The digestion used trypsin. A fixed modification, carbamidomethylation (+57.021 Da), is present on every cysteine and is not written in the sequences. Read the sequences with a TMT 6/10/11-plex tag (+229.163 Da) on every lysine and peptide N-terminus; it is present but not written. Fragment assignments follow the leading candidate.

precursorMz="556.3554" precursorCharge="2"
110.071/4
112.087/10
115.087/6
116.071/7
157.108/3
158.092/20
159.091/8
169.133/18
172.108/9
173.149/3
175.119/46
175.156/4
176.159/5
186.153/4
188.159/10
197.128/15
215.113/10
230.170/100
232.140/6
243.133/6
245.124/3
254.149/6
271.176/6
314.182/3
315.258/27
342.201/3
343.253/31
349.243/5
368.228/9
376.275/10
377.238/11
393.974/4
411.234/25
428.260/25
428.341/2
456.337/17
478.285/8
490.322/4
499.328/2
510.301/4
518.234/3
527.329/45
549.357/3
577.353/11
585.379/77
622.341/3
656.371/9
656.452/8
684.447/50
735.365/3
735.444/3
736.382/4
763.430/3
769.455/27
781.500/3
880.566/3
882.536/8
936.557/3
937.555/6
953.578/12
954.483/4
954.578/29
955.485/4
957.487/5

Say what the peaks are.
175.119 [y1], 232.140 [y2], 428.260 [y4], 527.329 [y5], 656.371 [y6], 769.455 [y7], 343.253 [b1], 456.337 [b2], 585.379 [b3], 684.447 [b4], 781.500 [b5], 880.566 [b6], 157.108 [y1-H2O], 158.092 [y1-NH3], 215.113 [y2-NH3], 314.182 [y3-NH3], 411.234 [y4-NH3], 510.301 [y5-NH3], 315.258 [a1], 428.341 [a2], 656.452 [a4], 169.133 [internal VP-CO], 197.128 [internal VP], 243.133 [internal LE], 254.149 [internal PVG], 342.201 [internal LEV], 112.087 [imm R-NH3], 230.170 [intact tag]

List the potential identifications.
ILEVPVGR (confidence 0.99)

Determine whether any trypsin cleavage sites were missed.
Zero.

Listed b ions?
b1, b2, b3, b4, b5 and b6.